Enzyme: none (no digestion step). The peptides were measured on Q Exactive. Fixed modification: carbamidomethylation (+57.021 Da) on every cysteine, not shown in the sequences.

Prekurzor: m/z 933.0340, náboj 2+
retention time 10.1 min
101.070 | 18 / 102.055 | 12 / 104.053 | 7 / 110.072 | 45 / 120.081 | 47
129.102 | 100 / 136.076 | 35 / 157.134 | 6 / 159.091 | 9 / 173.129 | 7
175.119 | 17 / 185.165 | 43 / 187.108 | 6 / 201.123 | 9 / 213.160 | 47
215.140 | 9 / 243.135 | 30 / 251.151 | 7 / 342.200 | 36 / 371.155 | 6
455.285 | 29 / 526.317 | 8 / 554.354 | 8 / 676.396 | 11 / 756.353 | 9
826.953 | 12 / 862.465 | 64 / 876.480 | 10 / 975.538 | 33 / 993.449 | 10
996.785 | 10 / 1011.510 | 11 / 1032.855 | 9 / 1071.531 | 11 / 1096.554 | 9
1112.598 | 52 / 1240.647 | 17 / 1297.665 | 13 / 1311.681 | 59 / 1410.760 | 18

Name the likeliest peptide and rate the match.
LVLEVAQHLGESTVRTI
P(correct): 0.98

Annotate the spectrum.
[(862.47, "y8"), (1311.68, "y12"), (1112.60, "y10"), (213.16, "b2"), (110.07, "Imm-H"), (185.17, "a2"), (342.20, "int(VLE)"), (975.54, "y9"), (243.14, "int(LE)"), (455.29, "b4"), (1410.76, "y13"), (101.07, "Imm-Q"), (1240.65, "y11"), (102.06, "Imm-E"), (826.95, "y15^2"), (676.40, "y6"), (876.48, "y16^2"), (201.12, "int(TV)"), (215.14, "y2-18"), (554.35, "b5"), (173.13, "int(TV-28)")]

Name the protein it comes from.
ATP synthase F(1) complex catalytic subunit beta, mitochondrial (Atp5f1b, P56480), residues 95 to 111.

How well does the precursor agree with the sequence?
The error is +6.2 ppm, given a calculated m/z of 933.0282.

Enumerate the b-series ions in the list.
b2, b4 and b5.